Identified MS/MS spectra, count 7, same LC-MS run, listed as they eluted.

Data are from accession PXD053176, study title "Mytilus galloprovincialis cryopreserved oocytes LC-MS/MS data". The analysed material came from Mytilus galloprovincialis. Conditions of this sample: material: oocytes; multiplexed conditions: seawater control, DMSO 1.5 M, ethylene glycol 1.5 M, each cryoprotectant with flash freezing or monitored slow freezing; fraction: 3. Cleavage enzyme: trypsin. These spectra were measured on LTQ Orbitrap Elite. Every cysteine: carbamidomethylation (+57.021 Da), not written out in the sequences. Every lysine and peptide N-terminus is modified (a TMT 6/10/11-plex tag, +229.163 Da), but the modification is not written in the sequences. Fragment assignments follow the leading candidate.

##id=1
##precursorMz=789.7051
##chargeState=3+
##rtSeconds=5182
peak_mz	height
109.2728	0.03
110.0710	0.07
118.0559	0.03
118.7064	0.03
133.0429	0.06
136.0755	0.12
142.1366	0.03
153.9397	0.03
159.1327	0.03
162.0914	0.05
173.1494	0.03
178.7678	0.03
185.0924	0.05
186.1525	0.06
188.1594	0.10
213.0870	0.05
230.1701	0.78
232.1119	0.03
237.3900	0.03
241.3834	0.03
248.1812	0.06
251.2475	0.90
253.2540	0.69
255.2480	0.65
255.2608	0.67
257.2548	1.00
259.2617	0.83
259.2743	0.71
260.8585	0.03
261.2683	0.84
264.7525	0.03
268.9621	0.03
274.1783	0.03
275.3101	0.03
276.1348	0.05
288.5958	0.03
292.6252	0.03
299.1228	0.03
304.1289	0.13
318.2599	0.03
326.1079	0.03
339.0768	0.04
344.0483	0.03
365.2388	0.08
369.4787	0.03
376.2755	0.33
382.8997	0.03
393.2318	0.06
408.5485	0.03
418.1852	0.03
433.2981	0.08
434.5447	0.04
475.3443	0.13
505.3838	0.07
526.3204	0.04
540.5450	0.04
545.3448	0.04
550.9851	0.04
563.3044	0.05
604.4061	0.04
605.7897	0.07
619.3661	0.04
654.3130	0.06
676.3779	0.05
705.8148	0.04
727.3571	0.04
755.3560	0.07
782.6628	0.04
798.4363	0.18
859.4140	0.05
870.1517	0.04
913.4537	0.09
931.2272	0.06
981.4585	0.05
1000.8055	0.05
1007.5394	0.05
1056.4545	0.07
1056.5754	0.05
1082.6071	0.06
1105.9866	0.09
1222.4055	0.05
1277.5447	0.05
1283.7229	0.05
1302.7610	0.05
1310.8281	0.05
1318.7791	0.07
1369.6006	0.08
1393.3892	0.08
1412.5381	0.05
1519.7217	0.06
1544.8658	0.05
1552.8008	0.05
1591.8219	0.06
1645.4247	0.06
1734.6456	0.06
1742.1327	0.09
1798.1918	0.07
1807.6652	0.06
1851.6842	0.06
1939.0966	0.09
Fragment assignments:
376.2755 → y1 +K
475.3443 → y2 +V
798.4363 → y4 +YC
913.4537 → y5 +D
1369.6006 → y9
393.2318 → b1 +Y
654.3130 → b3 +TC
755.3560 → b4 +T
605.7897 → b8 2+
981.4585 → b6-NH3
365.2388 → a1
133.0429 → imm C(cam)
136.0755 → imm Y
230.1701 → whole tag
Top hit: YTCTSRPDEDDYCVK
Match confidence: probable

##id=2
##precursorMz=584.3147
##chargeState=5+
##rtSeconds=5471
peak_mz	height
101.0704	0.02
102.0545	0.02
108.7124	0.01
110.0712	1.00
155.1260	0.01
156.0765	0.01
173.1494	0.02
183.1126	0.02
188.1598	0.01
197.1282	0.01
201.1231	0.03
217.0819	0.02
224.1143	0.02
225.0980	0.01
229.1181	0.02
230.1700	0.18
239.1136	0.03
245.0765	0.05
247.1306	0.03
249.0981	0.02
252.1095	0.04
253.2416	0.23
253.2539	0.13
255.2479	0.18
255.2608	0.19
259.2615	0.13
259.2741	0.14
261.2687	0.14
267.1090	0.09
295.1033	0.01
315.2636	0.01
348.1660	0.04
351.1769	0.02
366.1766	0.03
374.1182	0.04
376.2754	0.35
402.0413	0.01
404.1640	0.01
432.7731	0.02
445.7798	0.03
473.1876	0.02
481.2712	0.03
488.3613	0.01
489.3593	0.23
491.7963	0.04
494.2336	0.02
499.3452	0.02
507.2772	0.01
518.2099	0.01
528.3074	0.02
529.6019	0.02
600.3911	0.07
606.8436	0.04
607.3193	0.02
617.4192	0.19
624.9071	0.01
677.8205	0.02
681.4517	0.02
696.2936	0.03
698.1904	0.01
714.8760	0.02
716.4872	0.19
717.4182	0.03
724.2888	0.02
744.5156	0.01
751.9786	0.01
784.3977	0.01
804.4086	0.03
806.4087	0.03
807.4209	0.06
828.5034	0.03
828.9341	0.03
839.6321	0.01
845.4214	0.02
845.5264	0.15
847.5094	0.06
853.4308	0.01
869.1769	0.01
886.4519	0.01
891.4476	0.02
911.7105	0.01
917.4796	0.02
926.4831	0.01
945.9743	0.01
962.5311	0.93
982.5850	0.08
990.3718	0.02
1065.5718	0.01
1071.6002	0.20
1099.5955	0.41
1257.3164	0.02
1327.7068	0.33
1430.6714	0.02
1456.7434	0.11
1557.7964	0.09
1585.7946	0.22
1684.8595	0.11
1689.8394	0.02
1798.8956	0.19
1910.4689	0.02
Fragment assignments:
376.2754 → y1 +K
489.3593 → y2 +I
617.4192 → y3 +Q
716.4872 → y4 +V
845.5264 → y5 +E
982.5850 → y6 +H
491.7963 → y6 2+
853.4308 → y12 2+
847.5094 → b3 +EMK
962.5311 → b4 +D
1099.5955 → b5 +H
606.8436 → b6 2+ +L
1327.7068 → b7 +D
1456.7434 → b8 +E
1585.7946 → b9 +E
1684.8595 → b10 +V
1798.8956 → b11 +N
600.3911 → y3-NH3
828.5034 → y5-NH3
784.3977 → b9-H2O 2+
891.4476 → b11-NH3 2+
1071.6002 → a5
1557.7964 → a9
201.1231 → int. LD-CO
217.0819 → int. DE-CO
224.1143 → int. NH-CO
229.1181 → int. LD
239.1136 → int. HE-CO
245.0765 → int. DE
249.0981 → int. HE-H2O
252.1095 → int. NH
267.1090 → int. HE
351.1769 → int. VNH
366.1766 → int. DHL
374.1182 → int. DEE
404.1640 → int. HHE
473.1876 → int. DEEV
494.2336 → int. HEVQ
518.2099 → int. NHHE
101.0704 → imm Q
102.0545 → imm E
110.0712 → imm H
230.1700 → whole tag
Top hit: EMKDHLDEEVNHHEVQIK
Match confidence: secure

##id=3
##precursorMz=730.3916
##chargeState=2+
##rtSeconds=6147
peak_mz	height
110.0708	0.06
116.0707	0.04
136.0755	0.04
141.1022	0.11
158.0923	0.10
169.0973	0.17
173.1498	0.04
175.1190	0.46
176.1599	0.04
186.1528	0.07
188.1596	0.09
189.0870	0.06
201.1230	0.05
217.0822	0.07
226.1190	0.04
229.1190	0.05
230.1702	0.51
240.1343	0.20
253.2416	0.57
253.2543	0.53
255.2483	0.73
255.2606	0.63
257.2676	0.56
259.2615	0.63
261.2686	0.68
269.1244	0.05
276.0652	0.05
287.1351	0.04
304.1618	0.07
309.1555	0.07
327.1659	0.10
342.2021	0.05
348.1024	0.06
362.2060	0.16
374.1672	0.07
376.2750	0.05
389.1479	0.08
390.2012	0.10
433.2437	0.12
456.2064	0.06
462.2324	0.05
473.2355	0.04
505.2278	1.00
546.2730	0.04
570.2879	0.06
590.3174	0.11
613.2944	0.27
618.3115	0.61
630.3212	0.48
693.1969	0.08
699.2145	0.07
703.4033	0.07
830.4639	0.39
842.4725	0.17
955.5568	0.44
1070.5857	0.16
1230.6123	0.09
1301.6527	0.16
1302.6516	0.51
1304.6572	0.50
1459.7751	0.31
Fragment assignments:
175.1190 → y1 +R
304.1618 → y2 +E
462.2324 → y4 +AS
630.3212 → y6 +PA
842.4725 → y8 +LV
955.5568 → y9 +I
1070.5857 → y10 +D
390.2012 → b1 +C
505.2278 → b2 +D
618.3115 → b3 +I
830.4639 → b5 +LV
158.0923 → y1-NH3
287.1351 → y2-NH3
374.1672 → y3-NH3
613.2944 → y6-NH3
362.2060 → a1
590.3174 → a3
1459.7751 → prec
240.1343 → int. PAA
327.1659 → int. PAAS
342.2021 → int. DIL
456.2064 → int. PAASE
230.1702 → whole tag
Top hit: CDILVPAASER
Match confidence: secure

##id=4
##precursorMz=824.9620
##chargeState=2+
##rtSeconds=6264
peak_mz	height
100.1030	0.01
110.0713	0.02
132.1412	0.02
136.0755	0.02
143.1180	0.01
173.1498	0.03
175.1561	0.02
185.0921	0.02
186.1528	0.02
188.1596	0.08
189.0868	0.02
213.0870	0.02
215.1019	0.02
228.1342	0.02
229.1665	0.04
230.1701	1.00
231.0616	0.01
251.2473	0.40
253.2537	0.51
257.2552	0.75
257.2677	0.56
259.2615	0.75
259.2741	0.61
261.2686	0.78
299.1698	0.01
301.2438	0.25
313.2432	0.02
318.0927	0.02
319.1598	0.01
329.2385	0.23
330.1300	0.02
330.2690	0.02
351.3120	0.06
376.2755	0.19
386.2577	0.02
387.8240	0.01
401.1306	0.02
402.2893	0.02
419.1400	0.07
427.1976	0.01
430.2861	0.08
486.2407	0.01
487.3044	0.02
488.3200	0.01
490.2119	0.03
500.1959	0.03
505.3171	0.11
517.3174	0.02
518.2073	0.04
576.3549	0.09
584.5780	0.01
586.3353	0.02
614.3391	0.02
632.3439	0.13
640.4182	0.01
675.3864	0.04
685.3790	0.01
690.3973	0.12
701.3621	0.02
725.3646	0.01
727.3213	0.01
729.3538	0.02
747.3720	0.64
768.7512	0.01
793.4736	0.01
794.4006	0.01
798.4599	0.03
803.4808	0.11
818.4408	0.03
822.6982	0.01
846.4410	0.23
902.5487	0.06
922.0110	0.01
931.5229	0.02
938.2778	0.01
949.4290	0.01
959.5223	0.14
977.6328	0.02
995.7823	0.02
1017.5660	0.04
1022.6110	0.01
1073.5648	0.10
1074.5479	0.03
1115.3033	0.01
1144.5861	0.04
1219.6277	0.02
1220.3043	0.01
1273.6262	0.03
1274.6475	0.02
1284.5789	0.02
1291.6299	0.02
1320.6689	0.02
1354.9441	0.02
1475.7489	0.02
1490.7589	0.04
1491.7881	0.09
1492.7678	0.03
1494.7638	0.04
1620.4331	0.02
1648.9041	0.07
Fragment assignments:
376.2755 → y1 +K
505.3171 → y2 +E
576.3549 → y3 +A
690.3973 → y4 +N
803.4808 → y5 +L
902.5487 → y6 +V
1017.5660 → y7 +D
1219.6277 → y9 +SD
1320.6689 → y10 +T
329.2385 → b1 +V
430.2861 → b2 +T
517.3174 → b3 +S
632.3439 → b4 +D
747.3720 → b5 +D
846.4410 → b6 +V
959.5223 → b7 +L
1073.5648 → b8 +N
487.3044 → y2-H2O
614.3391 → b4-H2O
729.3538 → b5-H2O
301.2438 → a1
402.2893 → a2
818.4408 → a6
931.5229 → a7
1648.9041 → prec
299.1698 → int. LNA
318.0927 → int. SDD
330.1300 → int. DDV
419.1400 → int. TSDD
230.1701 → whole tag
Top hit: VTSDDVLNAEK
Match confidence: secure

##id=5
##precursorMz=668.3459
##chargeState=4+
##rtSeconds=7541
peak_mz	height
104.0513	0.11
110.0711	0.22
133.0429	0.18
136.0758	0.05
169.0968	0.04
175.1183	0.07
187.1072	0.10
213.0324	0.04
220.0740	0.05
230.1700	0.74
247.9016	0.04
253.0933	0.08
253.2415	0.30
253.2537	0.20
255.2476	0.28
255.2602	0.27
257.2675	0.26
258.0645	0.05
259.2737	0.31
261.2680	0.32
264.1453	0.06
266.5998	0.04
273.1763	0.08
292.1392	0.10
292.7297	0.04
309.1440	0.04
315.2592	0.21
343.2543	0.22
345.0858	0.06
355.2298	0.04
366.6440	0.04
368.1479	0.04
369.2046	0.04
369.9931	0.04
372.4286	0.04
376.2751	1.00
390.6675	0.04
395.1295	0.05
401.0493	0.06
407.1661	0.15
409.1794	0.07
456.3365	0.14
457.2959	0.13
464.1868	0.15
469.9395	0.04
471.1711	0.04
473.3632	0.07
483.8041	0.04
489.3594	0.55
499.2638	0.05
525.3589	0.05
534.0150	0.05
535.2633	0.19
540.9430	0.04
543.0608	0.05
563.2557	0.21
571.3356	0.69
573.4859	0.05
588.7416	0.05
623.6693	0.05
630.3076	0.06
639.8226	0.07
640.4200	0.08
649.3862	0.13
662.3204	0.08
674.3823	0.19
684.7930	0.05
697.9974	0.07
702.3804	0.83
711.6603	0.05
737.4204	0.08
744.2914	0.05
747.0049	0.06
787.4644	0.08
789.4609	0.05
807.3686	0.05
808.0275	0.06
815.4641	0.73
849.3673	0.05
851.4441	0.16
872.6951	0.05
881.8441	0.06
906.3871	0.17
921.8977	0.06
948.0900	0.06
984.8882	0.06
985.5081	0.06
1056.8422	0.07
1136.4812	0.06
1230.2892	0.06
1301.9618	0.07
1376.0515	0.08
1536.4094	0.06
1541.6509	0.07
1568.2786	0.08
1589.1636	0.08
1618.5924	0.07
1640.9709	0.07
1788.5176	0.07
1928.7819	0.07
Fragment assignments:
376.2751 → y1 +K
489.3594 → y2 +I
649.3862 → y3 +C
851.4441 → y5 +DS
457.2959 → b3 +AGV
571.3356 → b4 +N
702.3804 → b5 +M
815.4641 → b6 +I
639.8226 → b11 2+
674.3823 → a5
787.4644 → a6
292.1392 → int. PGH
407.1661 → int. PGHD
409.1794 → int. HDGV
464.1868 → int. PGHDG
563.2557 → int. PGHDGV
104.0513 → imm M
110.0711 → imm H
133.0429 → imm C(cam)
230.1700 → whole tag
Top hit: AGVNMIPGHDGVVEDVDSCIK
Match confidence: probable

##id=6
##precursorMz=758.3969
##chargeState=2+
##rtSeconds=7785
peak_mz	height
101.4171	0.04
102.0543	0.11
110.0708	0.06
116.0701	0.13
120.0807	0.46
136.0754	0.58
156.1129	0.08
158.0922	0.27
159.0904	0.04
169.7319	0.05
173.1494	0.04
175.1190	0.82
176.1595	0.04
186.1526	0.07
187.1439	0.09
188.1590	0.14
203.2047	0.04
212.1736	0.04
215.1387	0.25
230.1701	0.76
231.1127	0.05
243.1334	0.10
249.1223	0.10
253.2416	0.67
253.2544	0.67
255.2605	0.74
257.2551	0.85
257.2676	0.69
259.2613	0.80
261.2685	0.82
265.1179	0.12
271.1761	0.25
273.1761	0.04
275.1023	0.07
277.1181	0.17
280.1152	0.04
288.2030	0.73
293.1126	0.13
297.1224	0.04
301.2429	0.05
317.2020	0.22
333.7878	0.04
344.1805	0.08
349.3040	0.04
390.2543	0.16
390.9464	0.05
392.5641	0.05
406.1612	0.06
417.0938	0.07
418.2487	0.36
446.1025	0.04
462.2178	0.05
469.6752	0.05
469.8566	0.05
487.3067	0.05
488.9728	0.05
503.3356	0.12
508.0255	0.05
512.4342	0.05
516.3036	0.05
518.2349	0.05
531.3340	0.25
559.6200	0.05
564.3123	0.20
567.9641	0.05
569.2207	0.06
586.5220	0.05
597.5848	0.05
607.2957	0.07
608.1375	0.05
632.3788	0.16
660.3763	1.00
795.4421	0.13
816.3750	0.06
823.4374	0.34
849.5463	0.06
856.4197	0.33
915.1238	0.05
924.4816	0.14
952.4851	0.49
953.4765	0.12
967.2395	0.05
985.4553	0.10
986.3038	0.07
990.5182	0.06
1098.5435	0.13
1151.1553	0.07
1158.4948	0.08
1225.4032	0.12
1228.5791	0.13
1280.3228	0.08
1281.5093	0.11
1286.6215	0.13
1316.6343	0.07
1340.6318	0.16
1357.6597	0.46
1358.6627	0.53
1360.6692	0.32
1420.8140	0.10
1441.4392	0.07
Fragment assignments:
175.1190 → y1 +R
288.2030 → y2 +L
564.3123 → y4 +FE
856.4197 → y6 +YE
985.4553 → y7 +E
1098.5435 → y8 +L
317.2020 → b1 +S
418.2487 → b2 +T
531.3340 → b3 +L
660.3763 → b4 +E
823.4374 → b5 +Y
952.4851 → b6 +E
1228.5791 → b8 +FE
158.0922 → y1-NH3
271.1761 → y2-NH3
390.2543 → a2
503.3356 → a3
632.3788 → a4
795.4421 → a5
924.4816 → a6
344.1805 → int. TLE
406.1612 → int. EFE
569.2207 → int. EYEF
102.0543 → imm E
120.0807 → imm F
136.0754 → imm Y
230.1701 → whole tag
Top hit: STLEYEFELR
Match confidence: secure

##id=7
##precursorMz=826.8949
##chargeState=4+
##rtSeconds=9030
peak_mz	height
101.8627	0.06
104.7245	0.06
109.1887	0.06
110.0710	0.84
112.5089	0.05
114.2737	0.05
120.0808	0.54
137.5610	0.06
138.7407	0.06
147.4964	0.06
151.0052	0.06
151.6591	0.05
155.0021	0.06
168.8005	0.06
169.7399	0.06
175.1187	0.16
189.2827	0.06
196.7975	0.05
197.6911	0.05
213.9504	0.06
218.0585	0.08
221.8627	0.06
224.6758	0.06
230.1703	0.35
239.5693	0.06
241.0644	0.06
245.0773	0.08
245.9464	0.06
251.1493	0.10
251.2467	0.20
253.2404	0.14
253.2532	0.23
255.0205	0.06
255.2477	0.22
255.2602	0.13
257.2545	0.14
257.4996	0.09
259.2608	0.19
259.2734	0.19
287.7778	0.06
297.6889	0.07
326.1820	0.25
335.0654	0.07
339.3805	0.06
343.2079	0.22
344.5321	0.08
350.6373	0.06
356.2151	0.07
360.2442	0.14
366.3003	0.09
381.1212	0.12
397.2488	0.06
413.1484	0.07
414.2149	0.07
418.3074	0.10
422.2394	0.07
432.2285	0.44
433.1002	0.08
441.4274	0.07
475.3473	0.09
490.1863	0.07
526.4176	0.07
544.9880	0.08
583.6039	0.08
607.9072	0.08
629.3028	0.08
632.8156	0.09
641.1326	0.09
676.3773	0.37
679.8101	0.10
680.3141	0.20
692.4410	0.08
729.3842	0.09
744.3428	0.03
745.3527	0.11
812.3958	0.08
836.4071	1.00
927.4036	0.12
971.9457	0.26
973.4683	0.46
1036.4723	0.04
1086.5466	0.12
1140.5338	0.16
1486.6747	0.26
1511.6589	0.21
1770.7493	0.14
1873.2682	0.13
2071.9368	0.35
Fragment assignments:
175.1187 → y1 +R
343.2079 → y3 +PA
676.3773 → y6 +GYL
836.4071 → y7 +C
973.4683 → y8 +H
1086.5466 → y9 +L
432.2285 → b2 +SD
745.3527 → b5 +PTD
679.8101 → b10 2+
1486.6747 → b11 +Q
971.9457 → b15 2+
2071.9368 → b16 +E
1036.4723 → b16 2+
326.1820 → y3-NH3
414.2149 → b2-H2O
218.0585 → int. CG
245.0773 → int. DE
251.1493 → int. LH
381.1212 → int. CGY
110.0710 → imm H
120.0808 → imm F
230.1703 → whole tag
Top hit: SDPTDRPNMDQILDDEFLHCGYLPAR
Match confidence: probable